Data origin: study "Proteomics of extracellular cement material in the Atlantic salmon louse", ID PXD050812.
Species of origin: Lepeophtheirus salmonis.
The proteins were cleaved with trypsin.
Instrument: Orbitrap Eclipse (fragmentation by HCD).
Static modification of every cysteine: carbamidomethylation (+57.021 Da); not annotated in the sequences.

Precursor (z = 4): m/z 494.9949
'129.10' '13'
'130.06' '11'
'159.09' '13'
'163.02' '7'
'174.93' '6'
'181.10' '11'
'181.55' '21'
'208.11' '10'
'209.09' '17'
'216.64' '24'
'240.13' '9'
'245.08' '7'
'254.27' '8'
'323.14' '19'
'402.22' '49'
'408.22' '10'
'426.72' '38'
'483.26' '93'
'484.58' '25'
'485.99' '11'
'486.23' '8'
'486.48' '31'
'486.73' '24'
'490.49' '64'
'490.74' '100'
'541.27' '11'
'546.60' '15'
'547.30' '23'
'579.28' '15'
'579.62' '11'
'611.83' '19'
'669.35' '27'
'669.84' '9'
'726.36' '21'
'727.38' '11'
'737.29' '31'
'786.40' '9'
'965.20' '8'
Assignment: QPNWNDEKLYQETRR (99%)
Modifications: none | Formula: C85H129N27O28 | Calculated mass: 1975.9500 Da | Matched intensity: 66% | Backbone bonds with an ion: 8 of 14 | Stretches of unproven order: Q1-N3, Y10-E12, T13-R15
Assigned peaks: 490.74 precursor-NH3++++, 483.26 y7++, 490.49 precursor-H2O++++, 426.72 y6++, 737.29 b6-H2O, 669.35 y10++, 484.58 y11+++, 216.64 y3++, 547.30 y8++, 726.36 y11++, 323.14 b3-NH3, 611.83 y9++, 209.09 b2-NH3, 546.60 y12+++, 159.09 Imm-W, 408.22 y9+++, 208.11 b2-H2O, 245.08 int. DE